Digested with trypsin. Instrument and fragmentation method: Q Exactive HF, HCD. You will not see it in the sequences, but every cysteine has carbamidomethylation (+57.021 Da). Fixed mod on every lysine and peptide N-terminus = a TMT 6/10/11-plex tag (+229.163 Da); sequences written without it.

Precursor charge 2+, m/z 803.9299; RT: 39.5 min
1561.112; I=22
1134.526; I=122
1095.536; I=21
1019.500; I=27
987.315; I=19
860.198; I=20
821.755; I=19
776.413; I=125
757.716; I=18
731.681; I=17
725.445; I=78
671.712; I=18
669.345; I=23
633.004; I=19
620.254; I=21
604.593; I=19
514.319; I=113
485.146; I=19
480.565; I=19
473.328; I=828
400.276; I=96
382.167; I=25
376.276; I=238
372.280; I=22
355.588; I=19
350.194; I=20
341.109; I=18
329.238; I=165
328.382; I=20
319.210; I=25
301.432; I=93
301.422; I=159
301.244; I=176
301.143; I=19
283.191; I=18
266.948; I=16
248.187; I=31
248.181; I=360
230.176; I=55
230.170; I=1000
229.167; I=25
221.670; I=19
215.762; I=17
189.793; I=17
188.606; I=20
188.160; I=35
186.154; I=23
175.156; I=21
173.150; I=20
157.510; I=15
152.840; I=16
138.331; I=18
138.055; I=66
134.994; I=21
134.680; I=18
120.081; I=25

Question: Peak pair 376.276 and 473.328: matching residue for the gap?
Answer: The observed gap, 97.052, agrees with the residue mass of proline (P), 97.053.

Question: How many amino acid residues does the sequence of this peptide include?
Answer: Its length is 10 residues.

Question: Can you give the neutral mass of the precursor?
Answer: That works out to 1605.845 Da: (m/z − 1.00728) × 2.

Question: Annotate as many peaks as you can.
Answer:
120.081: Imm-F
230.170: whole tag
301.244: a(1)+
329.238: b(1)+
372.280: a(2)+
376.276: y(1)+
400.276: b(2)+
473.328: y(2)+
514.319: b(3)+
776.413: b(5)+
1019.500: b(7)+
1134.526: b(8)+

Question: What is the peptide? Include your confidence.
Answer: VANFDENDPK (prob. 99%)

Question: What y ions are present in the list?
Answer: y1 and y2.